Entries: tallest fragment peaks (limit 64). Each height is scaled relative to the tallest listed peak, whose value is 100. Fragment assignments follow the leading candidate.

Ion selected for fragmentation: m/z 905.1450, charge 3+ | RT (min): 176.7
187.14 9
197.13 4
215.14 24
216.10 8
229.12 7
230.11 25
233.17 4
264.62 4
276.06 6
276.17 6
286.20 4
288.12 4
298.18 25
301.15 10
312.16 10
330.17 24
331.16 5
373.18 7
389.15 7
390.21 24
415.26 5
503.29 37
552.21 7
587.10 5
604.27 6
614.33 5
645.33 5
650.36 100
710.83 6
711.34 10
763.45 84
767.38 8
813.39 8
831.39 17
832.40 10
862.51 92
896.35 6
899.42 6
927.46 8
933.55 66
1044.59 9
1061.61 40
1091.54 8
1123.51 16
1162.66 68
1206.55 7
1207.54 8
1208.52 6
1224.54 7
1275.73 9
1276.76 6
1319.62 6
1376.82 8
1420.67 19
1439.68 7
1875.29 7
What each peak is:
276.17	y2
390.21	y3
503.29	y4
650.36	y5
763.45	y6
862.51	y7
933.55	y8
1061.61	y9
1162.66	y10
1275.73	y11
229.12	b2
330.17	b3
831.39	b7
1123.51	b9
1224.54	b10
373.18	y3-NH3
1044.59	y9-NH3
312.16	b3-H2O
813.39	b7-H2O
1319.62	b11-H2O
1420.67	b12-H2O
187.14	int. TL-CO
197.13	int. TL-H2O
215.14	int. TL
216.10	int. NT
230.11	int. TQ
276.06	int. C[Carbamidomethyl]D
301.15	int. TQA
552.21	int. C[Carbamidomethyl]DLY
Match: LDTLC[Carbamidomethyl]DLYETLTITQAVIFINTR
Assignment confidence: 50%
Competing matches: LDTLC[Carbamidomethyl]DLYETLTITQAVIFLNTR, 50%
Leucine and isoleucine cannot be told apart here.
Neutral mass: 2712.413 Da

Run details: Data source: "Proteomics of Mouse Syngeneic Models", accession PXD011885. Sample species: Mus musculus. Digestion enzyme: trypsin. Acquisition: HCD on Q Exactive.